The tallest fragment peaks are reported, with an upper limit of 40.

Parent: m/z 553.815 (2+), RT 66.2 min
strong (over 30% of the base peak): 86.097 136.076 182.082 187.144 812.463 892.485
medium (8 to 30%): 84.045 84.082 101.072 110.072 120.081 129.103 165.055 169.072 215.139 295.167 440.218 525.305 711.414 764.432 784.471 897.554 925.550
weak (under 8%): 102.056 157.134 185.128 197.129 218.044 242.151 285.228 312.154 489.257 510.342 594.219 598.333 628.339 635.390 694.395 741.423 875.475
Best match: TLQERLALY
Certainty: 0.99
Share of listed intensity explained: 75%; Backbone bonds with an ion: 7 of 8; Taxon: Homo sapiens
What each peak is:
84.045  Imm-E-H2O
86.097  Imm-L/I
101.072  Imm-Q
102.056  Imm-E
136.076  Imm-Y
157.134  int. LA-CO
182.082  y1
185.128  int. LA
187.144  a2
197.129  b2-H2O
215.139  b2
242.151  int. LQ
295.167  y2
628.339  b5
635.390  y5
741.423  b6
764.432  y6
784.471  a7
812.463  b7
875.475  y7-NH3
892.485  y7
897.554  a8
925.550  b8

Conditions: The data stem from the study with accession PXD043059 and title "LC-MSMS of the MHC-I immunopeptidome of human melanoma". The biological material was derived from Homo sapiens. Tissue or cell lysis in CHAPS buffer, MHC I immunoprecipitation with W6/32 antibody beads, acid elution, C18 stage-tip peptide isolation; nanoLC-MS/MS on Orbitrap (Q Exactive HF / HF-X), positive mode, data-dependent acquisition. The sample: extract: MHC class I immunoprecipitated peptides. Enzyme field: none; sample not digested.